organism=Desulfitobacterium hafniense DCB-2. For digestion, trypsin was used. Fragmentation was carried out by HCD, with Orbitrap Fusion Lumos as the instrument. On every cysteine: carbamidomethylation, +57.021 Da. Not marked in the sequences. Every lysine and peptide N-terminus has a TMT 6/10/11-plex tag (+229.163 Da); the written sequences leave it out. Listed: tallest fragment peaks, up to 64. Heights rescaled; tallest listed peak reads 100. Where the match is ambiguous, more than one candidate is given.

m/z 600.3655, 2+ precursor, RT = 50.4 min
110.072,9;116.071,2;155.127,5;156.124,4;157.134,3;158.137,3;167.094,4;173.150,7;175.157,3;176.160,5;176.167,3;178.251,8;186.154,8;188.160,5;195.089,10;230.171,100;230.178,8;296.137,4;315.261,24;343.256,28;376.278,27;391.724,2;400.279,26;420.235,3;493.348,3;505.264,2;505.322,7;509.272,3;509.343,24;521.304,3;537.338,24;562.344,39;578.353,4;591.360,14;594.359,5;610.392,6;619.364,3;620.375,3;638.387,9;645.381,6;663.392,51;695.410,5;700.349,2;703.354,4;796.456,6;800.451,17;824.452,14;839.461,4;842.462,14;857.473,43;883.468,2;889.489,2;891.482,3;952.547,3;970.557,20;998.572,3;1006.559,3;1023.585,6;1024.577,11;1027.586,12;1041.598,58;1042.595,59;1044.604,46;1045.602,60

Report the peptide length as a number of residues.
The peptide has 7 residues.

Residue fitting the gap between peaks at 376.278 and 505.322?
Delta = 129.044; match: glutamate (E) (residue mass 129.043).

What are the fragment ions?
230.171 [tag ion] | 663.392 [y4] | 857.473 [y6] | 562.344 [y3] | 343.256 [b1] | 376.278 [y1] | 400.279 [b2] | 315.261 [a1] | 537.338 [b3] | 509.343 [a3] | 800.451 [y5] | 591.360 [parent-H2O²⁺] | 824.452 [b6] | 195.089 [internal GH] | 638.387 [b4] | 110.072 [imm(H)] | 505.322 [y2] | 610.392 [a4] | 645.381 [y4-H2O] | 796.456 [a6] | 695.410 [b5] | 167.094 [internal GH-CO] | 296.137 [internal GHT] | 839.461 [y6-H2O] | 420.235 [y6-H2O²⁺] | 620.375 [b4-H2O] | 391.724 [y5-H2O²⁺]

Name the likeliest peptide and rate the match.
LGHTGEK
Est. probability: 99%

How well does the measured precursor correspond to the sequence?
Since the calculated m/z is 600.3611, the error works out to +7.4 ppm.

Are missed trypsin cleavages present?
No missed sites.

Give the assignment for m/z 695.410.
That's b5 at m/z 695.410, in other words the first 5 residues (LGHTG), charge 1+.